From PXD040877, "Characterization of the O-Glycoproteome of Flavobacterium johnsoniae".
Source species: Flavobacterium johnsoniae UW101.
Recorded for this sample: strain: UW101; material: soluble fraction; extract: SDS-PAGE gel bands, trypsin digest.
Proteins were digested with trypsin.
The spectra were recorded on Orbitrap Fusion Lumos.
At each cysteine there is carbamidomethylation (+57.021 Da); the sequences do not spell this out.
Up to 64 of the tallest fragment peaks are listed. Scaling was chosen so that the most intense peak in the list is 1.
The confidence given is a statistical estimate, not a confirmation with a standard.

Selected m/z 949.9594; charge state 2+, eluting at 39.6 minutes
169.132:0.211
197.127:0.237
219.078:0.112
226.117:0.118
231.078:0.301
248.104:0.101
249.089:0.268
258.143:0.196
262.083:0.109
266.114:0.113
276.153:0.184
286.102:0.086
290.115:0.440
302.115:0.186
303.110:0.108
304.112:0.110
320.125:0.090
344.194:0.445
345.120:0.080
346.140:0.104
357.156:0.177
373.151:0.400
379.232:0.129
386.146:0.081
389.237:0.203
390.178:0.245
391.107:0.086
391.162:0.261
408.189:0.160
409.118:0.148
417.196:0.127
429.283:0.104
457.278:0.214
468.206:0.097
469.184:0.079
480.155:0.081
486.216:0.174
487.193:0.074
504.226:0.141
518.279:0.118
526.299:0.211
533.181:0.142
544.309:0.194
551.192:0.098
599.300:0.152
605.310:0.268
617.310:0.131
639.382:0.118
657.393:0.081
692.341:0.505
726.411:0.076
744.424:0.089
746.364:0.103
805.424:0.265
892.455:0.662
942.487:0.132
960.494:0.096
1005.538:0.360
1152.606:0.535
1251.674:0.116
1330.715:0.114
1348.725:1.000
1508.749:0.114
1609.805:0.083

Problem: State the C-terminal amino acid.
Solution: Lysine [K].

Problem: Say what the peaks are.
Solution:
276.153,y2 +EK
389.237,y3 +I
518.279,y4 +E
605.310,y5 +S
692.341,y6 +S
805.424,y7 +L
892.455,y8 +S
1005.538,y9 +L
1152.606,y10 +F
1251.674,y11 +V
1348.725,y12 +P
1508.749,y13 +C
1609.805,y14 +T
290.115,b3 +AAM[+15.9949]
391.162,b4 +T
551.192,b5 +C
258.143,y2-H2O
1330.715,y12-H2O
746.364,y13-NH3^2
226.117,b3-CH4SO
373.151,b4-H2O
487.193,b5-CH4SO
533.181,b5-H2O
169.132,int. PV-CO
197.127,int. PV
219.078,int. AM[+15.9949]
231.078,int. M[+15.9949]T-H2O
249.089,int. M[+15.9949]T
262.083,int. TC
286.102,int. SSE-H2O
302.115,int. AM[+15.9949]T-H2O
304.112,int. SSE
320.125,int. AM[+15.9949]T
344.194,int. PVF
357.156,int. CPV
391.107,int. M[+15.9949]TC-H2O
409.118,int. M[+15.9949]TC
417.196,int. LSSE
457.278,int. PVFL
480.155,int. AM[+15.9949]TC
504.226,int. CPVF
544.309,int. PVFLS
657.393,int. PVFLSL

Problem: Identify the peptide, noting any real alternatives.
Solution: AAM[+15.9949]TCPVFLSLSSEIEK, high, 99%

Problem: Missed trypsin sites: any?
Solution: No missed sites.